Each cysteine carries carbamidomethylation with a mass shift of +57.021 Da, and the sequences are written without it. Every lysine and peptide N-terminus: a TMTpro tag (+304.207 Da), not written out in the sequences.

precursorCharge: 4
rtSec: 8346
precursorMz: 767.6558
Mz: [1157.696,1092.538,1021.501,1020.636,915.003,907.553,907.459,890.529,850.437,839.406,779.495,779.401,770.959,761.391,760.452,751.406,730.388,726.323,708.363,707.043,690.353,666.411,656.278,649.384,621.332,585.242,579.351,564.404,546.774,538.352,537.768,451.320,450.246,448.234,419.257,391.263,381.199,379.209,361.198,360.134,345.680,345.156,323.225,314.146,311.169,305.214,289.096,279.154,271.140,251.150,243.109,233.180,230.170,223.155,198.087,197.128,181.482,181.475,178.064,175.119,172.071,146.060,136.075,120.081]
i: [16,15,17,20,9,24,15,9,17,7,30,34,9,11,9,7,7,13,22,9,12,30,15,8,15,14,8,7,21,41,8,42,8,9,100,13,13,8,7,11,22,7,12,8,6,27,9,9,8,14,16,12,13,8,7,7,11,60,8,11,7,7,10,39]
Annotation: 451.320 y1, 538.352 y2, 666.411 y3, 779.495 y4, 907.553 y5, 1020.636 y6, 1157.696 y7, 579.351 y7(2+), 770.959 y11(2+), 915.003 y13(2+), 419.257 b1, 621.332 b2, 708.363 b3, 779.401 b4, 850.437 b5, 907.459 b6, 1021.501 b7, 1092.538 b8, 649.384 y3-NH3, 890.529 y5-NH3, 690.353 b3-H2O, 761.391 b4-H2O, 391.263 a1, 751.406 a4, 172.071 GN internal, 223.155 LH-CO internal, 243.109 AGN internal, 251.150 LH internal, 271.140 QAA internal, 289.096 CQ internal, 314.146 AAGN internal, 360.134 CQA internal, 379.209 QLH internal, 450.246 AQLH internal, 120.081 Imm-F, 305.214 whole tag
Candidate peptides:
#1 NW(+15.99)SAAGNAFCQAAQLHLQLQSK, 0.90
Formula: C122[13C]14H213N35[15N]4O39S
Cleavages seen: 17 of 21
Measured neutral mass: 3066.594 Da

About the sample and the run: The study covers Homo sapiens and Mus musculus. Urea lysis, reduction and alkylation, methanol-chloroform precipitation, Lys-C/trypsin digestion, TMTpro 16-plex labelling, high-pH reverse-phase fractionation into 20 pooled fractions, LC-MS/MS on an Orbitrap Eclipse. The sample: run type: fraction series; material: hippocampus; tmt channels: wild type and Crbn knockout mice (4 each); fraction: 14. The digestion used trypsin. Instrument: Orbitrap Eclipse; fragmentation: HCD.